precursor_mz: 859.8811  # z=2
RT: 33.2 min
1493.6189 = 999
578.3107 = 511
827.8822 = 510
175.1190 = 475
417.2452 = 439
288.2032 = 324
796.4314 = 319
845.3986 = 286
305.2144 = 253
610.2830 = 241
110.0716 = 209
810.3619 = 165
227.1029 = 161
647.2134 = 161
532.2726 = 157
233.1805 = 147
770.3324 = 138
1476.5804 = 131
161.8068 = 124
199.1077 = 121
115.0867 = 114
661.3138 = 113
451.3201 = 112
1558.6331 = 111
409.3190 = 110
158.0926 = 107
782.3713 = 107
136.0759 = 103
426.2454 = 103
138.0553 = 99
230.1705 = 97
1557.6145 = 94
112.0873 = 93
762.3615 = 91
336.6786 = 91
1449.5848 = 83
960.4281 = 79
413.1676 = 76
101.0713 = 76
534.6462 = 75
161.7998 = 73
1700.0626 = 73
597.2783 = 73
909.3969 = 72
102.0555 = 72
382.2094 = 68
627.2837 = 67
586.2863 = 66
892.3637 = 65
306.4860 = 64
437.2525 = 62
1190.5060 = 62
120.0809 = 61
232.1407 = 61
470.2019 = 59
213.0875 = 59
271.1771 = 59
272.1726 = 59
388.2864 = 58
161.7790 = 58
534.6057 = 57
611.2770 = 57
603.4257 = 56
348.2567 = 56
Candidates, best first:
* (+304.21)-C(+57.02)TEDM(+15.99)TEDELR - 0.99
Mods: a TMTpro tag on the N-terminus, carbamidomethylation on C1 and oxidation on M5 | Calculated monoisotopic mass: 1717.7460 Da | Explained intensity: 38% | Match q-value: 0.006 | Taxon: Homo sapiens | Residues the ladder does not order: C1-D4
Fragment annotation: 827.8822 precursor-CH4SO 2+; 175.1190 y(1); 417.2452 y(3); 288.2032 y(2); 845.3986 y(7)-CH4SO; 305.2144 tag ion; 810.3619 b(4); 532.2726 y(4); 661.3138 y(5); 158.0926 y(1)-NH3; 782.3713 a(4); 112.0873 imm R-NH3; 762.3615 y(6); 960.4281 y(8)-CH4SO; 909.3969 y(7); 102.0555 imm E; 892.3637 y(7)-NH3; 437.2525 a(1); 271.1771 y(2)-NH3

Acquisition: Taxon: Homo sapiens. PC3 cells treated with gemfibrozil or DMSO, heat-challenged at several temperatures, soluble proteins digested, TMT16 labelled and pooled per temperature, fractionated offline, analysed on a Q Exactive. Sample details: strain: PC3; fraction: 12. Proteins were subjected to digestion with trypsin. Fragmentation: HCD; instrument: Q Exactive.